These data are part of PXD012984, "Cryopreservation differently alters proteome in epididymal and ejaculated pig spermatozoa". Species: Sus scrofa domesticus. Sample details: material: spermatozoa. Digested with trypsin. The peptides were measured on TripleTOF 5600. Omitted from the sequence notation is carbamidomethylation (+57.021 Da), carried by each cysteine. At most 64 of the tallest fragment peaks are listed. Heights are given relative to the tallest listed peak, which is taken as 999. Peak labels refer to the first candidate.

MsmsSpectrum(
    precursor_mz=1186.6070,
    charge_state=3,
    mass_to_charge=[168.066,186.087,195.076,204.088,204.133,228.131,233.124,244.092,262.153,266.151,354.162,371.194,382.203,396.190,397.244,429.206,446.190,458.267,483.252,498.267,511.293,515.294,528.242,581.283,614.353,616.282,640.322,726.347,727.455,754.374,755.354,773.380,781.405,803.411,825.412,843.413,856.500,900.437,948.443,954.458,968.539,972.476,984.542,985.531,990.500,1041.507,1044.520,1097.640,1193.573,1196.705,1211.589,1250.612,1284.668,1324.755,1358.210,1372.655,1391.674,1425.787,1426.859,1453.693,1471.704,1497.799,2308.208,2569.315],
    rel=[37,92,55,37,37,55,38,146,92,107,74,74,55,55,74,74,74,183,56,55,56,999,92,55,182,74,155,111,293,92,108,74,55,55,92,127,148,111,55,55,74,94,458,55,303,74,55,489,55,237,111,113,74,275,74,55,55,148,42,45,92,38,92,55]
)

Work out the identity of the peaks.
262.153: y2 +SR, 458.267: y4 +PV, 515.294: y5 +G, 614.353: y6 +V, 727.455: y7 +L, 856.500: y8 +E, 984.542: y9 +Q, 1097.640: y10 +L, 1196.705: y11 +V, 1324.755: y12 +Q, 1425.787: y13 +T, 2308.208: y21, 1284.668: y23^2 +PY, 1358.210: y24^2 +F, 186.087: b2 +GQ, 616.282: b6, 843.413: b8 +QV, 990.500: b9 +F, 1250.612: b11 +PY, 498.267: y5-17, 382.203: b4-18, 483.252: b5-18, 726.347: b7-18, 825.412: b8-18, 972.476: b9-18, 244.092: internal DQ, 371.194: internal LQE, 397.244: internal PSVL, 446.190: internal TTDQ

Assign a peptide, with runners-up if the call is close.
GQLTTDQVFPYPSVLNEDQTQVLQELVGPVSR [99%]

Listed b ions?
b2, b6, b8, b9 and b11.